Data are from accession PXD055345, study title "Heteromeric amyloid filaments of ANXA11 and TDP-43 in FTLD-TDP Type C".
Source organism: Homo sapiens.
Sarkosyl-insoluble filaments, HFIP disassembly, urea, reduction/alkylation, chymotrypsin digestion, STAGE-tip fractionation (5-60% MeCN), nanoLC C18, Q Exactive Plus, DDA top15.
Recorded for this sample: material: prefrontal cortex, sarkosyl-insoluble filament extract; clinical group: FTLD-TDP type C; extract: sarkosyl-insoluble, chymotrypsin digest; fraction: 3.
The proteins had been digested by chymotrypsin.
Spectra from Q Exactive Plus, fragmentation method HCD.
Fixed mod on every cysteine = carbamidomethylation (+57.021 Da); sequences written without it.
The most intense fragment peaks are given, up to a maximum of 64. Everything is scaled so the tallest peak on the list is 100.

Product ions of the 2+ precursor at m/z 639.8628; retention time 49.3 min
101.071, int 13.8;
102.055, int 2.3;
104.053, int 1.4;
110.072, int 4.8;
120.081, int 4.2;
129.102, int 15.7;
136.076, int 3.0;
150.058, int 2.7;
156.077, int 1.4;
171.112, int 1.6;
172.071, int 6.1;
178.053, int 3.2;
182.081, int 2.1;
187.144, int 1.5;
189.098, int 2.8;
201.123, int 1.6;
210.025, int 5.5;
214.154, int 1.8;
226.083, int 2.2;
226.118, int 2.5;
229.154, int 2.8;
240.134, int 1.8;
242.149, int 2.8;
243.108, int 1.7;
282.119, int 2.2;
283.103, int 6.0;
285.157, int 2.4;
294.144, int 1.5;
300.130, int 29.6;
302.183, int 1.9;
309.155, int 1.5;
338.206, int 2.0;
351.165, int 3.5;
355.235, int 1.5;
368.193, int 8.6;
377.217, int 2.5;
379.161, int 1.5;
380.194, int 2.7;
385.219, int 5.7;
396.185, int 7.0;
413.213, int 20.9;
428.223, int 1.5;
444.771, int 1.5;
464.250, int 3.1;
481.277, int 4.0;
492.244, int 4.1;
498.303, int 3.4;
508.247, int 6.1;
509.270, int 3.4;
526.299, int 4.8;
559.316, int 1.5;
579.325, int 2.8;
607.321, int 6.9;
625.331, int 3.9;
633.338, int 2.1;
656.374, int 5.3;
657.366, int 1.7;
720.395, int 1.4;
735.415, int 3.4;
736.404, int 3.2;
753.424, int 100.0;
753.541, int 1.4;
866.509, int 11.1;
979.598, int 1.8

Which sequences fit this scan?
GNQLIPPNAQVK
Estimated probability: 99%

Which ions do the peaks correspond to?
  559.316 y5
  656.374 y6
  753.424 y7
  377.217 y7^2+
  866.509 y8
  979.598 y9
  172.071 b2
  300.130 b3
  413.213 b4
  526.299 b5
  720.395 b7
  129.102 y1-H2O
  229.154 y2-NH3
  736.404 y7-NH3
  282.119 b3-H2O
  283.103 b3-NH3
  396.185 b4-NH3
  509.270 b5-NH3
  385.219 a4
  498.303 a5
  214.154 internal-QL-CO
  242.149 internal-QL
  243.108 internal-NQ
  309.155 internal-PPN
  355.235 internal-QLI
  380.194 internal-PPNA
  607.321 internal-PPNAQV
  101.071 imm. Q